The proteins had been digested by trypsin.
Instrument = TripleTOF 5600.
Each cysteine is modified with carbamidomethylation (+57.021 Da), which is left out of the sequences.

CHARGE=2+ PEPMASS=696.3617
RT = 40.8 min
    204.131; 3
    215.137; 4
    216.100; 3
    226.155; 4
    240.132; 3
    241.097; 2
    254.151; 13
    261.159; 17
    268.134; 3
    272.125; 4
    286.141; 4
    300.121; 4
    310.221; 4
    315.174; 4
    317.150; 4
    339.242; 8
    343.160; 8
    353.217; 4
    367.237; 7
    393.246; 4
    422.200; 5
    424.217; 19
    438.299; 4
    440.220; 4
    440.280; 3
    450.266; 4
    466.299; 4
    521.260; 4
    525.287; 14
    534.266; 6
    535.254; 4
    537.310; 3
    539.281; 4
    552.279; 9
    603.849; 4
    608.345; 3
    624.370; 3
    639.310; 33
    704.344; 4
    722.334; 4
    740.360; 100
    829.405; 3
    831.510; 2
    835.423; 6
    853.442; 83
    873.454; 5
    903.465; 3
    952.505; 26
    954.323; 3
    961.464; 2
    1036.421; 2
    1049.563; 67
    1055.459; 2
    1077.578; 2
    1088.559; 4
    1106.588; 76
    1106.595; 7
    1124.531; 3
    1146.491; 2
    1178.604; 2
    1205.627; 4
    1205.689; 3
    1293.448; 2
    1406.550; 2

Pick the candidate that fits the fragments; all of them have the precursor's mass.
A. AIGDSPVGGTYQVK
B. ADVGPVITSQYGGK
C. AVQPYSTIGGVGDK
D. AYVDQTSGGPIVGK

Pick B, ADVGPVITSQYGGK. In terms of matched b and y ions, the counts are 1 for A, 15 for B, 0 for C and 1 for D.

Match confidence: confident, 99%
Explained peaks:
  204.131 y2
  261.159 y3
  424.217 y4
  552.279 y5
  639.310 y6
  740.360 y7
  853.442 y8
  952.505 y9
  1049.563 y10
  525.287 y10++
  1106.588 y11
  286.141 b3
  343.160 b4
  440.220 b5
  539.281 b6
  535.254 y5-NH3
  722.334 y7-H2O
  835.423 y8-H2O
  1088.559 y11-H2O
  268.134 b3-H2O
  422.200 b5-H2O
  215.137 int. IT
  216.100 int. SQ
  254.151 int. VGP
  272.125 int. DVG
  353.217 int. VGPV
  367.237 int. GPVI